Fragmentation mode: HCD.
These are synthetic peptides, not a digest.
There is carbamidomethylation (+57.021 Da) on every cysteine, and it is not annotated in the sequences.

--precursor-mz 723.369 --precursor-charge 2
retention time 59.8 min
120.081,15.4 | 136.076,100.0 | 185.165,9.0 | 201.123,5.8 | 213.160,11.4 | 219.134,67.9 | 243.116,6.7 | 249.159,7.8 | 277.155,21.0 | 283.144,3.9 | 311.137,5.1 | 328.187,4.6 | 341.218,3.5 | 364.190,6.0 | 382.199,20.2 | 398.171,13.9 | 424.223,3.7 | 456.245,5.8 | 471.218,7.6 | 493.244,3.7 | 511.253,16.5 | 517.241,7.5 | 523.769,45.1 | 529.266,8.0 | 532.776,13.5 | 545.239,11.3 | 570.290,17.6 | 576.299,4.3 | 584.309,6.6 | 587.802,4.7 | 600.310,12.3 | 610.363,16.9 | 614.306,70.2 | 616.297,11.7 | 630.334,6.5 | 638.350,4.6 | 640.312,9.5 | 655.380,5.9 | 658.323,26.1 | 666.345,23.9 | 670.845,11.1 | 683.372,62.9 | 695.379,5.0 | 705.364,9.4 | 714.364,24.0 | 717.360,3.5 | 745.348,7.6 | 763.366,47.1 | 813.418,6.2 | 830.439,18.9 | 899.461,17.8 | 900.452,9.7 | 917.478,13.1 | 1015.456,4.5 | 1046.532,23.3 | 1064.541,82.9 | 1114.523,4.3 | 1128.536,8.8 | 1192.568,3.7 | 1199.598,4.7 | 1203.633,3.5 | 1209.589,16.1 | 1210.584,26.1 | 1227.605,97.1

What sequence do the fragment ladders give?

Since the precursor at m/z 723.369 has charge 2+, its neutral mass is 1444.723 Da.

y ladder as read from the C-terminus, with water plus a proton (19.018) as the base:
y2 219.134: +200.116 = tentatively L/I + S, or T + V, order unknown
y3 382.199: +163.065 = Y
y4 529.266: +147.067 = F
y5 616.297: +87.031 = S
y6 763.366: +147.069 = F
Interval from the last y ion to the full peptide (MH+): 682.36 = an unresolved gap

In the b series, reading runs from the N-terminus and begins at a proton (1.007):
b2 213.160: +212.153 = tentatively L/I + V, order unknown
b3 328.187: +115.027 = D
b4 456.245: +128.058 = Q
b5 570.290: +114.045 = N
b6 683.372: +113.082 = L/I
b7 830.439: +147.067 = F
b8 917.478: +87.039 = S
b9 1064.541: +147.063 = F
b10 1227.605: +163.064 = Y
Spacing between the final b ion and MH+ minus water: 200.12 = tentatively L/I + S, or T + V, order unknown

Reading, N- to C-terminus: [212.153 Da]DQNLFSFY[200.116 Da] (unresolved stretches are given as masses). L is written for L/I.

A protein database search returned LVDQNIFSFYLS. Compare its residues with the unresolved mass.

LV accounts for the 212.153 gap (calc. 212.152).
LS accounts for the 200.116 gap (calc. 200.116).
Whole peptide: calculated 1444.724 Da, measured 1444.723.

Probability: 99%
What each peak is: [(219.13, "y2"), (382.20, "y3"), (529.27, "y4"), (616.30, "y5"), (763.37, "y6"), (213.16, "b2"), (328.19, "b3"), (456.25, "b4"), (570.29, "b5"), (683.37, "b6"), (830.44, "b7"), (917.48, "b8"), (1064.54, "b9"), (1227.61, "b10"), (201.12, "y2-H2O"), (364.19, "y3-H2O"), (511.25, "y4-H2O"), (745.35, "y6-H2O"), (666.35, "b6-NH3"), (813.42, "b7-NH3"), (899.46, "b8-H2O"), (900.45, "b8-NH3"), (1046.53, "b9-H2O"), (1209.59, "b10-H2O"), (1210.58, "b10-NH3"), (185.17, "a2"), (655.38, "a6"), (714.36, "parent-H2O++"), (249.16, "internal-YL-CO"), (277.16, "internal-YL"), (283.14, "internal-FY-CO"), (311.14, "internal-FY"), (398.17, "internal-SFY"), (424.22, "internal-FYL"), (471.22, "internal-DQNI"), (545.24, "internal-FSFY"), (120.08, "Imm-F"), (136.08, "Imm-Y")]